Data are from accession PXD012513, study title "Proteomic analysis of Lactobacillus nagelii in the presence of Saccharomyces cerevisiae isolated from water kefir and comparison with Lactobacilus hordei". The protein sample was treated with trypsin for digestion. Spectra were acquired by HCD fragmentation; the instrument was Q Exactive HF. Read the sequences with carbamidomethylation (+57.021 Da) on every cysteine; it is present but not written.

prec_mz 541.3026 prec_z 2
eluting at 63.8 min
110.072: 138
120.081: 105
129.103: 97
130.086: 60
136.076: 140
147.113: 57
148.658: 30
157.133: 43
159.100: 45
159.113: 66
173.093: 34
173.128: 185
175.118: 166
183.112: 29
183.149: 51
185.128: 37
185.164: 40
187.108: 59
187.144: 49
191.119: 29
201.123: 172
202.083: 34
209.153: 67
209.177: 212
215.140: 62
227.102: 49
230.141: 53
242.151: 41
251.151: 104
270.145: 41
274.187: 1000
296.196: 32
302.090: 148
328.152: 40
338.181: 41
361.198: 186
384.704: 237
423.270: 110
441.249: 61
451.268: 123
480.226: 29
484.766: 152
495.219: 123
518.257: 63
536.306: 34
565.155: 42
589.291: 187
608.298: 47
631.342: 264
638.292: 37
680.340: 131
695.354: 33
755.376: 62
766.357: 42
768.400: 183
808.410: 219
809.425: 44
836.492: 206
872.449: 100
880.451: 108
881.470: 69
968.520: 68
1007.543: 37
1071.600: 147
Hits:
#1 ISLHLEDVR (high, 99%)
Modifications: none
Molecular formula: C47H80N14O15
Calculated mass: 1080.5928 Da
Mass error: -1.9 ppm
Organism: Liquorilactobacillus hordei
Measured neutral mass: 1080.591 Da
Ion assignments:
110.072  Imm-H
173.128  a2
175.118  y1
183.112  b2-H2O
201.123  b2
251.151  internal LH
274.187  y2
296.196  b3-H2O
338.181  internal SLH
384.704  y6^2
423.270  a4
441.249  y7^2
451.268  b4
484.766  y8^2
495.219  internal HLED
518.257  y4
631.342  y5
768.400  y6
808.410  b7
881.470  y7
968.520  y8